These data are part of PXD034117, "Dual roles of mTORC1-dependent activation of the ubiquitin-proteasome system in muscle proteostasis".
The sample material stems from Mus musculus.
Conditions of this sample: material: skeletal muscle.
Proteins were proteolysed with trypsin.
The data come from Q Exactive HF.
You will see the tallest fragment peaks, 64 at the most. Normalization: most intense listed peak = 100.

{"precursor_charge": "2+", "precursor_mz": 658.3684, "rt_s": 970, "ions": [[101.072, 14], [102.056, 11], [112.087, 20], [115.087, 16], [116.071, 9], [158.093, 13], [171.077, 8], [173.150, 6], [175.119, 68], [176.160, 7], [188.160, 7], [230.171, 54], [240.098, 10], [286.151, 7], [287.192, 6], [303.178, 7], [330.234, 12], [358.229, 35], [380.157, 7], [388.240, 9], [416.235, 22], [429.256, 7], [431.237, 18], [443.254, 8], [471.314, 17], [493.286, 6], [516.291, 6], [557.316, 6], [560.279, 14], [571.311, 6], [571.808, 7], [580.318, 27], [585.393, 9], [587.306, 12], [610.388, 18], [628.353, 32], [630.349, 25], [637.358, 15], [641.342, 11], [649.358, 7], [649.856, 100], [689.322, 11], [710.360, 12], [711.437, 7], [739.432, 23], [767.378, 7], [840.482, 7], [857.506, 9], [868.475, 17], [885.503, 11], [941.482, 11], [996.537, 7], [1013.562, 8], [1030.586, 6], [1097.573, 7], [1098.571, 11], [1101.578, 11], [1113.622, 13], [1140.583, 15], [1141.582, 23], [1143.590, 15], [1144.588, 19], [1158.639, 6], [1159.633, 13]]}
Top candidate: [TMT6plex]-QLREEQQR
Est. probability: 0.99
Could also be: none in contention
PTMs: a TMT 6/10/11-plex tag on the N-terminus
Bond coverage: 7 of 7
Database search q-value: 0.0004
Protein's organism: Mus musculus
Precursor neutral mass: 1314.722 Da
Order not fixed by the main ion series: none
What each peak is: 101.07 -> Imm-Q | 102.06 -> Imm-E | 112.09 -> Imm-R-NH3 | 158.09 -> y1-NH3 | 175.12 -> y1 | 230.17 -> intact tag | 286.15 -> y2-NH3 | 303.18 -> y2 | 330.23 -> a1 | 358.23 -> b1 | 431.24 -> y3 | 443.25 -> b5²⁺ | 471.31 -> b2 | 560.28 -> y4 | 571.31 -> b7²⁺ | 571.81 -> b7²⁺ isotope | 610.39 -> b3-NH3 | 649.36 -> precursor-H2O²⁺ | 649.86 -> precursor-NH3²⁺ | 689.32 -> y5 | 739.43 -> b4-NH3 | 857.51 -> a5 | 868.48 -> b5-NH3 | 885.50 -> b5 | 941.48 -> y7-NH3 | 996.54 -> b6-NH3 | 1013.56 -> b6